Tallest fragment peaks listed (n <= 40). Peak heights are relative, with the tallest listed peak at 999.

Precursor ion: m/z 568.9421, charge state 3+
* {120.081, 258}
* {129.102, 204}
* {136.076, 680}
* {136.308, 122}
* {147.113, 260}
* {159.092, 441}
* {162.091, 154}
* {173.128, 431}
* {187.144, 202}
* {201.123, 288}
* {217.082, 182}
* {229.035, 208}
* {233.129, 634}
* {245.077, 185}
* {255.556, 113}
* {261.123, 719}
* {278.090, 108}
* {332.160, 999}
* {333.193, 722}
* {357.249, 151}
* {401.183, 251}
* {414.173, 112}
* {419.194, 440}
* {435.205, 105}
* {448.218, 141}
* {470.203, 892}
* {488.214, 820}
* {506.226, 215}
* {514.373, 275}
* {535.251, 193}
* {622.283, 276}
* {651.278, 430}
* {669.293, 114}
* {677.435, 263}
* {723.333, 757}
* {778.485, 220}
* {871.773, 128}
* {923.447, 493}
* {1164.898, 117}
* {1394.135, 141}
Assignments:
147.113: y1
333.193: y2
448.218: y3
535.251: y4
622.283: y5
723.333: y6
923.447: y8
261.123: b2
332.160: b3
419.194: b4
506.226: b5
669.293: b6
129.102: y1-H2O
401.183: b4-H2O
488.214: b5-H2O
651.278: b6-H2O
162.091: a1
233.129: a2
173.128: internal-LS-CO
201.123: internal-LS
136.076: Imm-Y
159.092: Imm-W
Sequences that fit:
* [Delta:H(2)C(2)]-YAASSYLSLTSSDWK 90%
PTMs: an acetaldehyde adduct on the N-terminus
Calculated monoisotopic mass: 1703.8043 Da
Measured neutral mass: 1703.804 Da

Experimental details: Peptides were generated by digestion with trypsin. For these measurements the instrument was Q Exactive.